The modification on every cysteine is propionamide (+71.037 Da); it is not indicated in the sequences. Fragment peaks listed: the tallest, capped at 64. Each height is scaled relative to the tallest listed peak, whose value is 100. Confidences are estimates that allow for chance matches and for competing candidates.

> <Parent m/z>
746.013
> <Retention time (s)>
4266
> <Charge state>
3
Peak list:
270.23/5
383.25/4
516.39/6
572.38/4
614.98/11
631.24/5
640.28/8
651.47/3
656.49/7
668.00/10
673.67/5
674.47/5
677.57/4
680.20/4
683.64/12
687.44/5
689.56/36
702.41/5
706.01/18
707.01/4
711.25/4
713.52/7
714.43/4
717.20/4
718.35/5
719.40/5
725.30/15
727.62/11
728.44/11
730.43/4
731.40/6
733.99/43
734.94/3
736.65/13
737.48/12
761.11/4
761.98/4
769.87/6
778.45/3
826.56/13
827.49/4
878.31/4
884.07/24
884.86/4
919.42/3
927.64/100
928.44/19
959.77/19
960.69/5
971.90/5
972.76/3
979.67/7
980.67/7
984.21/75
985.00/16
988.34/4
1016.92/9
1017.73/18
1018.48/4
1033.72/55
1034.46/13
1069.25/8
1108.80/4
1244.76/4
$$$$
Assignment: VAVLSDIQGMEDHLGDM(ox)DFK
Certainty: 90%
Other contenders: VAVLSDIQGM(ox)EDHLGDMDFK 5%
These differ only in where the modification sits.
Elemental formula: C95H150N24O34S2 | Calculated mass: 2235.0188 Da | Backbone bonds with an ion: 10 of 19 | Protein match: Polyribonucleotide nucleotidyltransferase (pnp, Q18BI4) | Protein positions: 477-496 | Organism: Clostridioides difficile | Observed mass: 2235.017 Da | Residues the ladder does not order: D6-I7, M10-E11, D12-D18, F19-K20
Marked peaks, taking the likeliest candidate:
b3 270.23
b4 383.25
b11(2+) 572.38
y11(2+) 677.57
y18-H2O(3+) or y18-NH3(3+) 683.64
y18(3+) or b13-H2O(2+) 689.56
y12(2+) 706.01
y6-NH3 711.25
y13(2+) 769.87
b8 or y14(2+) 826.56
y15(2+) 884.07
y16(2+) 927.64
b18(2+) 971.90
y17(2+) 984.21
y18(2+) 1033.72
y19(2+) 1069.25

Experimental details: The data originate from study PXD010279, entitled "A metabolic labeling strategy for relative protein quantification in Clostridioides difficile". Source organism: Clostridioides difficile 630. Sample conditions: strain: 630Δerm; material: cells; extract: cytosolic protein fraction; medium: brain heart infusion (BHI) complex medium; time: late exponential phase; internal standard: 15N-labelled cells grown on 15N-CDCM. The proteins underwent trypsin digestion. Tandem mass spectra were obtained on LTQ Orbitrap Velos by means of CID fragmentation. Fragment m/z values are accurate only to about 0.5.